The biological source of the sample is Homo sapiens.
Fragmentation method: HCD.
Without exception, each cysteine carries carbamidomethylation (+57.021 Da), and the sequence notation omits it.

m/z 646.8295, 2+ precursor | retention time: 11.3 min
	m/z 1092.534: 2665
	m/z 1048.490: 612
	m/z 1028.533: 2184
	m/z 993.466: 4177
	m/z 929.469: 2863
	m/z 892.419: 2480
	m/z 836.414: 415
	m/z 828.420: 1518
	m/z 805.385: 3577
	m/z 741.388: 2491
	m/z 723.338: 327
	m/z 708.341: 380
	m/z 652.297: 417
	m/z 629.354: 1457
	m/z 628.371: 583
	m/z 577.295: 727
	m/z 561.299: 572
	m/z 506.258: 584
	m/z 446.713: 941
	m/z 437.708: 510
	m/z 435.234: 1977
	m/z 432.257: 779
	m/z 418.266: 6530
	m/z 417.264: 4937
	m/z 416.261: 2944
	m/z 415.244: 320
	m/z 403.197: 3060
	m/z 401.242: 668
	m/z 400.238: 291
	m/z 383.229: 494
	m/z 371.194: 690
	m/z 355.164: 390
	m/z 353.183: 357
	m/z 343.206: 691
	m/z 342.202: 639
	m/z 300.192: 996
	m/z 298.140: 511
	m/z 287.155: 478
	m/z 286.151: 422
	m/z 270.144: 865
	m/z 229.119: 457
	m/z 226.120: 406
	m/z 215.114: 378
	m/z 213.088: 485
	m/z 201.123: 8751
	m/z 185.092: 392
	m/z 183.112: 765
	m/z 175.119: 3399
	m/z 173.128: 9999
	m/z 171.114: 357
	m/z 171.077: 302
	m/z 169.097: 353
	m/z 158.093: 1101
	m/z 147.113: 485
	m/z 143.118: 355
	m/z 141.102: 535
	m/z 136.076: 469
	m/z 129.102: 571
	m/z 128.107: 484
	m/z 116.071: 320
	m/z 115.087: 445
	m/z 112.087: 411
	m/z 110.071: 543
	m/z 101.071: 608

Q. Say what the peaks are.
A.
- y1 +R, 175.119
- y4 +GTV, 432.257
- y5 +E, 561.299
- y7 +PM[+15.9949], 805.385
- y7^2, 403.197
- y8 +S, 892.419
- y8^2, 446.713
- y9 +T, 993.466
- y10 +V, 1092.534
- b2 +TV, 201.123
- b3 +V, 300.192
- b4 +T, 401.242
- y1-17, 158.093
- y7-64, 741.388
- y8-64, 828.420
- y8-18^2, 437.708
- y9-64, 929.469
- y10-64, 1028.533
- b2-18, 183.112
- b4-18, 383.229
- a2, 173.128
- internal-SP, 185.092
- imm(R-17), 112.087

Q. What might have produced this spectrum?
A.
1) TVVTSPM[+15.9949]EGTVR: 99%

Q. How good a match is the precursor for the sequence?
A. Theoretical m/z 646.8294; mass error +0.2 ppm.

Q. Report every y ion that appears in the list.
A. y1, y4, y5, y7, y8, y9 and y10.